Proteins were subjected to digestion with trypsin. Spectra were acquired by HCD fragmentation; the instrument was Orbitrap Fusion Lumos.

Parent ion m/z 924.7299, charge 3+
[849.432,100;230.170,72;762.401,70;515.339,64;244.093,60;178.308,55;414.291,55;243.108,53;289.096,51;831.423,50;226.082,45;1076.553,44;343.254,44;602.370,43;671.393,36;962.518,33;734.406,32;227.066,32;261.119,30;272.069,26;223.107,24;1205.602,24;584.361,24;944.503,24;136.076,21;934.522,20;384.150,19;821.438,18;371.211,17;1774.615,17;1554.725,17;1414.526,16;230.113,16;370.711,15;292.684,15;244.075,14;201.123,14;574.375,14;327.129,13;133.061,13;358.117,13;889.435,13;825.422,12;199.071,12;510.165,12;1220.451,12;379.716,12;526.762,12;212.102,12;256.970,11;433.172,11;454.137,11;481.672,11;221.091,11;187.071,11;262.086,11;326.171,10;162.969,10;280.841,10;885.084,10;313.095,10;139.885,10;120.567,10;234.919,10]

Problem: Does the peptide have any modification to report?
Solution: Yes. What should be reported: a TMT 6/10/11-plex tag on the N-terminus, carbamidomethylation on C5, carbamidomethylation on C13 and carbamidomethylation on C15.

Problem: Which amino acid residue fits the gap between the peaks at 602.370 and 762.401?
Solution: Measured gap 160.031 versus residue mass 160.031: a match to cysteine (C) with carbamidomethylation.

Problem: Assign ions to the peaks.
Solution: b6 849.432, intact tag 230.170, b5 762.401, b3 515.339, y2-NH3 244.093, b2 414.291, y2-H2O 243.108, int. C(+57.02)Q 289.096, b6-H2O 831.423, b8 1076.553, b1 343.254, b4 602.370, b7 962.518, a5 734.406, y2 261.119, b9 1205.602, b4-H2O 584.361, b7-H2O 944.503, Imm-Y 136.076, a7 934.522, a6 821.438, b12 1554.725, int. TQ 230.113, int. C(+57.02)T-H2O 244.075, int. SL 201.123, a4 574.375, y1 133.061, int. YGEC(+57.02) 510.165, int. TQ-H2O 212.102, int. YG 221.091, int. GE 187.071, int. C(+57.02)T 262.086

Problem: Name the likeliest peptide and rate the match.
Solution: (+229.16)-LATSC(+57.02)SLNEYGEC(+57.02)QC(+57.02)TSYGTQN [almost certain, 99%]

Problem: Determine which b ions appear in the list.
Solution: b1, b2, b3, b4, b5, b6, b7, b8, b9 and b12.

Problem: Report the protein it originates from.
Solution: Epithelial cell adhesion molecule (Epcam, Q99JW5), residues 34 to 55.